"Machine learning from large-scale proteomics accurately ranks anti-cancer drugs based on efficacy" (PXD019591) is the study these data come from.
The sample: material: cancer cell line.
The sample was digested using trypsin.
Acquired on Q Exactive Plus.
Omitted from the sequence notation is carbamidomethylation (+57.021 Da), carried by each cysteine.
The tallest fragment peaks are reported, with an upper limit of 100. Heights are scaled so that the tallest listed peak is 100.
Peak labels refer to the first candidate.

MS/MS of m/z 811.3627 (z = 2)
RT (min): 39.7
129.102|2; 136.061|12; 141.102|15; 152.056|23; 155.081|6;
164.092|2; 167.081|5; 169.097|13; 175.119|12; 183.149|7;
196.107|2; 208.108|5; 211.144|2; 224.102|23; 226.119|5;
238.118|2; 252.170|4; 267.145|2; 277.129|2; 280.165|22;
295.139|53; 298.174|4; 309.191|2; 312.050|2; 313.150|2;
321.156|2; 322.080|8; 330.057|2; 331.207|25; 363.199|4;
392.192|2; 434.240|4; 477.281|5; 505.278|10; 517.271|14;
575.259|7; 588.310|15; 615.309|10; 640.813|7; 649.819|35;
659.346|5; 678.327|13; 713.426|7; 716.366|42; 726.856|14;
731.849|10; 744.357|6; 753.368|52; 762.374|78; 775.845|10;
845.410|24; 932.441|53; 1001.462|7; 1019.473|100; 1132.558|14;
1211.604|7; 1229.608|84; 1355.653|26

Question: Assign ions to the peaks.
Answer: {"y1": 175.119, "y3": 331.207, "y5": 517.271, "y6": 588.310, "y7": 659.346, "y8": 716.366, "y9": 845.410, "y10": 932.441, "y11": 1019.473, "y12": 1132.558, "y13": 1229.608, "y13^2": 615.309, "y16^2": 775.845, "b2": 169.097, "b3": 226.119, "y11-18": 1001.462, "y13-18": 1211.604, "y14-98^2": 649.819, "y15-98": 1355.653, "y15-98^2": 678.327, "y16-98^2": 726.856, "b3-18": 208.108, "b4-98": 295.139, "b5-98": 392.192, "b6-98": 505.278, "a2": 141.102, "prec-98^2": 762.374, "internal PG": 155.081, "internal PL-28": 183.149, "internal PL": 211.144, "internal PLS-18": 280.165, "internal PLS": 298.174, "internal PGS(ph)": 322.080}

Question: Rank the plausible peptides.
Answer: {"APGS(ph)PLSSEGAAGEGVR": 0.99}